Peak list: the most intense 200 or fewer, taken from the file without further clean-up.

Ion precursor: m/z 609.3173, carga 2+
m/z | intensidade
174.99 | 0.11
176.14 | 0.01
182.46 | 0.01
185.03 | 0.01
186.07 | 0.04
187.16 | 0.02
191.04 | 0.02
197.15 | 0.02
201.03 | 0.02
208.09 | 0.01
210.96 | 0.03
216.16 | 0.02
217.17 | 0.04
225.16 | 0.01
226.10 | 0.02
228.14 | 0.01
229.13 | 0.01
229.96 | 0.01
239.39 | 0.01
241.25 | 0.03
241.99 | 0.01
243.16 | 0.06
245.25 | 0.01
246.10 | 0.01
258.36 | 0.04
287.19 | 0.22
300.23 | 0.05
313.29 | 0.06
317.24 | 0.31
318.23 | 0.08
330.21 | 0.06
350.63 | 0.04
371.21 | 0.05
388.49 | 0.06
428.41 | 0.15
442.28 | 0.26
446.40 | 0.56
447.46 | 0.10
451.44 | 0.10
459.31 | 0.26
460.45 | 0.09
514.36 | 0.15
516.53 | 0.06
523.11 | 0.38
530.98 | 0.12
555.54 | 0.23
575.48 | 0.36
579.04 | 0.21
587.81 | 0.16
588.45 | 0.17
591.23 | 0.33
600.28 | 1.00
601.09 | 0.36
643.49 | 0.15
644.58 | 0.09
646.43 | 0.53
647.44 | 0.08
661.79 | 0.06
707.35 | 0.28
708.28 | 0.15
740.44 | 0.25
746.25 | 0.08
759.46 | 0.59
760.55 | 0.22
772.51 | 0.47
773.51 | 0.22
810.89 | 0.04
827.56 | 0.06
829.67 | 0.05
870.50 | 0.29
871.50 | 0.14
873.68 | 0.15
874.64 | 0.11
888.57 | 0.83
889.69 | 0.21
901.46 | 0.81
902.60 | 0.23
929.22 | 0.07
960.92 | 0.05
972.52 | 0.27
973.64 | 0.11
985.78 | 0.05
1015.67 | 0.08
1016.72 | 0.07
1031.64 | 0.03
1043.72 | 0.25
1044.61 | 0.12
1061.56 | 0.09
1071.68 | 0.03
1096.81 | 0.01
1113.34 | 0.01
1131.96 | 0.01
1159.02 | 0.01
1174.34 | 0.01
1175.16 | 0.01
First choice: [Delta:H(2)C(2)]-FRELAEEAAR
Certainty: 0.90
Also possible: none found
Calculated monoisotopic mass: 1216.6200 Da | Precursor mass error: +0.0 ppm | Explained intensity: 68% | Cleavages seen: 9 of 9 | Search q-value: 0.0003 | Protein match: Plectin (PLEC, Q15149) | Protein positions: 1933-1942 | Species: Homo sapiens | Neutral mass: 1216.620 Da | Order not shown by the fragments: none
Labelled peaks: y1 (174.99), y3-NH3 (300.23), b2-NH3 (313.29), y3 (317.24), b2 (330.21), y4-H2O (428.41), b3-NH3 (442.28), y4 (446.40), y4 M+1 (447.46), b7^2 (451.44), b3 (459.31), b3 M+1 (460.45), y9^2 (523.11), b4-NH3 (555.54), y5 (575.48), p-H2O^2 (600.28), b5 (643.49), y6 (646.43), y6 M+1 (647.44), y7 (759.46), y7 M+1 (760.55), b6 (772.51), b6 M+1 (773.51), y8-H2O (870.50), y8-H2O M+1 (871.50), y8 (888.57), y8 M+1 (889.69), b7 (901.46), b7 M+1 (902.60), b8 (972.52), b8 M+1 (973.64), b9 (1043.72)

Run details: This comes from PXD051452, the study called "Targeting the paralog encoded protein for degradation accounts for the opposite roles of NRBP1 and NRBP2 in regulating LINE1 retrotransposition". Organism(s): Homo sapiens. Sample conditions: strain: MCF-7; material: cells; extract: immunoprecipitate, in-gel trypsin digest. Digested with trypsin. Fragment tolerance: 0.5 m/z.